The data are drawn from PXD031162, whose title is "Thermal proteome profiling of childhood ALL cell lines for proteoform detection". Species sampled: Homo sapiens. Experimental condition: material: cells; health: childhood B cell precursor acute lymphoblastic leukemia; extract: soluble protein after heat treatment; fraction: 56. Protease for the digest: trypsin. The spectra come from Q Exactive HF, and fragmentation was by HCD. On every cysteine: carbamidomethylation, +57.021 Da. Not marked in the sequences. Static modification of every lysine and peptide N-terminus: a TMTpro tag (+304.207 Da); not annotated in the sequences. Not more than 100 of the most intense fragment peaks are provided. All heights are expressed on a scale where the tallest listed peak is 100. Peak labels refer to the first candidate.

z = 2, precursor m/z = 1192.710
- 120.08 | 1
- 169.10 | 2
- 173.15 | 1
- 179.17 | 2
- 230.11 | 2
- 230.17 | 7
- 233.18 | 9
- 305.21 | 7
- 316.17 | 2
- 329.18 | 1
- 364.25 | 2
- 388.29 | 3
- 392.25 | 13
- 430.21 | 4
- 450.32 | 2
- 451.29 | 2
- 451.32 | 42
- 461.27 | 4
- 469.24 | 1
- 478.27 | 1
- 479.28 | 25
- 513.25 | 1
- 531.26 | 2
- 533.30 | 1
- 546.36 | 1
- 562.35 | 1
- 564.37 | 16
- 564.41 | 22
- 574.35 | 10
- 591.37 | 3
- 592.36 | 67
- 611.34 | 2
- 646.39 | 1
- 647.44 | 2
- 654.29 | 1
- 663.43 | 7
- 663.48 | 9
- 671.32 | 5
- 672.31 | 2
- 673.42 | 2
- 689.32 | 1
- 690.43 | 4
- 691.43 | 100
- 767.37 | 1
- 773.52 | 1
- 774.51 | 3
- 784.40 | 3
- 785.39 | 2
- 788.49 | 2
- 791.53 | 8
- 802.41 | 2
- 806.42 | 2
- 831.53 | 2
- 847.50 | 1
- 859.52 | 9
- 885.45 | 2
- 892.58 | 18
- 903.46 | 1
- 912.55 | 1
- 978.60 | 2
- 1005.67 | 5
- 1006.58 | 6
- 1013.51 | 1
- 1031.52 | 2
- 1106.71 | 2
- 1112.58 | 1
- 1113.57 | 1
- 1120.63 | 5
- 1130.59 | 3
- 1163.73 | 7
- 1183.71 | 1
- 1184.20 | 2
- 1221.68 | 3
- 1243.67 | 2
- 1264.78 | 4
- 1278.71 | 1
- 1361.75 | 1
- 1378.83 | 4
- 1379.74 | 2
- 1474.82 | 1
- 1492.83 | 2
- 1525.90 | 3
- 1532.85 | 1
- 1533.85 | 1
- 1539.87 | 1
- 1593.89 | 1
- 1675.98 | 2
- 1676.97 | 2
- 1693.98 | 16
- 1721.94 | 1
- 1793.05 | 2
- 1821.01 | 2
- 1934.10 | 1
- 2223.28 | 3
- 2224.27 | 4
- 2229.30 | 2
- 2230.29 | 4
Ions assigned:
mz,ion
451.32,y1 +K
564.41,y2 +I
663.48,y3 +V
791.53,y4 +Q
892.58,y5 +T
1005.67,y6 +I
1106.71,y7 +T
1163.73,y8 +G
1264.78,y9 +T
1378.83,y10 +N
1525.90,y11 +F
1693.98,y13 +PA
847.50,y13 2+
1793.05,y14 +V
392.25,b1 +S
479.28,b2 +S
592.36,b3 +I
691.43,b4 +V
788.49,b5 +P
859.52,b6 +A
1006.58,b7 +F
1120.63,b8 +N
1221.68,b9 +T
1278.71,b10 +G
1379.74,b11 +T
1492.83,b12 +I
1593.89,b13 +T
1721.94,b14 +Q
1821.01,b15 +V
1934.10,b16 +I
773.52,y4-H2O
774.51,y4-NH3
1675.98,y13-H2O
1676.97,y13-NH3
461.27,b2-H2O
574.35,b3-H2O
673.42,b4-H2O
1361.75,b11-H2O
1474.82,b12-H2O
364.25,a1
451.29,a2
564.37,a3
831.53,a6
978.60,a7
1183.71,parent-H2O 2+
1184.20,parent-NH3 2+
169.10,int. PA
230.11,int. TQ
316.17,int. PAF
329.18,int. TQV
430.21,int. PAFN
531.26,int. PAFNT
120.08,immonium F
305.21,tag ion
Putative IDs:
1. SSIVPAFNTGTITQVIK (prob. 0.99)
Elemental formula: C96[13C]14H184N22[15N]4O31 | Bonds covered: 16 of 16 | Taxon: Homo sapiens | Cleavage: one end was not made by the enzyme | Residues whose order the peaks leave open: none